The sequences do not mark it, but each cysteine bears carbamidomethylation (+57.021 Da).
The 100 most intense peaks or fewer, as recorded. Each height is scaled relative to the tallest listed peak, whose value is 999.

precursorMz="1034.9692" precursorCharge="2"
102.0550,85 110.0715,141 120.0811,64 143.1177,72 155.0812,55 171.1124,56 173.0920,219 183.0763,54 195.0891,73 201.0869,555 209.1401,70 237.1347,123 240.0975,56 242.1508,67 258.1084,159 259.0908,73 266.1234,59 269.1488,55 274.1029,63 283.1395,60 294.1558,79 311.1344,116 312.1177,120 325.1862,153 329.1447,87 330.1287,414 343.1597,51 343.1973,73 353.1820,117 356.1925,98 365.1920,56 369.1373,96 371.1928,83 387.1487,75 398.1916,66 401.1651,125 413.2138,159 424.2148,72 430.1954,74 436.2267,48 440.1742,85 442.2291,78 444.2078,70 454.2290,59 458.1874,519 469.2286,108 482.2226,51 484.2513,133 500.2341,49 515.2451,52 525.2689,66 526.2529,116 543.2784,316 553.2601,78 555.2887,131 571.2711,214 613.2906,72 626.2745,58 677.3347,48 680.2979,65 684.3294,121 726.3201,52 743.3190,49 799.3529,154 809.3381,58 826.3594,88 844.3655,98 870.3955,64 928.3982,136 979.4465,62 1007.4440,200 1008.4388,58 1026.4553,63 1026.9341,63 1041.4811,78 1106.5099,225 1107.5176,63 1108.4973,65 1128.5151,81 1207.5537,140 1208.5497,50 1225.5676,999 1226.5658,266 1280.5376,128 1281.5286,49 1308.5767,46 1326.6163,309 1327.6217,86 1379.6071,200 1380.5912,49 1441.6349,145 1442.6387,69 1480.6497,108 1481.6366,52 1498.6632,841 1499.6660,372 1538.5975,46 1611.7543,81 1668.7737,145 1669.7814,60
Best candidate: AEEAGIGDTPSLEDEAAGHVT - 99%
Elemental formula: C85H133N23O37
Intensity explained: 74%
Source protein: Microtubule-associated protein tau (MAPT, P10636)
Position in protein: 103-123
Species: Homo sapiens
Termini: one end was not made by the enzyme
Residues whose order the peaks leave open: A1-E2, H19-T21
Ions assigned: 356.1925 (y3) | 413.2138 (y4) | 484.2513 (y5) | 555.2887 (y6) | 684.3294 (y7) | 799.3529 (y8) | 928.3982 (y9) | 1041.4811 (y10) | 1128.5151 (y11) | 1225.5676 (y12) | 613.2906 (y12^2) | 1326.6163 (y13) | 1441.6349 (y14) | 1498.6632 (y15) | 1611.7543 (y16) | 1668.7737 (y17) | 201.0869 (b2) | 330.1287 (b3) | 401.1651 (b4) | 458.1874 (b5) | 571.2711 (b6) | 743.3190 (b8) | 844.3655 (b9) | 102.0550 (y1-H2O) | 1207.5537 (y12-H2O) | 1480.6497 (y15-H2O) | 183.0763 (b2-H2O) | 312.1177 (b3-H2O) | 440.1742 (b5-H2O) | 553.2601 (b6-H2O) | 826.3594 (b9-H2O) | 173.0920 (a2) | 430.1954 (a5) | 543.2784 (a6) | 1026.4553 (p-NH3^2) | 143.1177 (internal-GI-CO) | 171.1124 (internal-GI) | 195.0891 (internal-GH) | 209.1401 (internal-HV-CO) | 237.1347 (internal-HV) | 240.0975 (internal-EAG-H2O) | 242.1508 (internal-AGI) | 258.1084 (internal-EAG) | 259.0908 (internal-EE) | 266.1234 (internal-AGH) | 274.1029 (internal-GDT) | 294.1558 (internal-GHV) | 329.1447 (internal-EAAG) | 343.1597 (internal-GIGD) | 365.1920 (internal-AGHV) | 371.1928 (internal-EAGI) | 387.1487 (internal-EEAG) | 110.0715 (H immonium) | 1208.5497 (y12-H2O isotope) | 1226.5658 (y12 isotope) | 1327.6217 (y13 isotope) | 1442.6387 (y14 isotope) | 1499.6660 (y15 isotope) | 1669.7814 (y17 isotope)

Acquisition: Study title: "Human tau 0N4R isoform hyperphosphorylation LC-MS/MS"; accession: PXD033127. This one is from Homo sapiens. Recorded for this sample: material: recombinant tau 0N4R protein; genotype: wild type tau; treatment: PKA then GSK-3beta phosphorylation. Peptides were produced with trypsin as the protease. The peptides were measured on Q Exactive.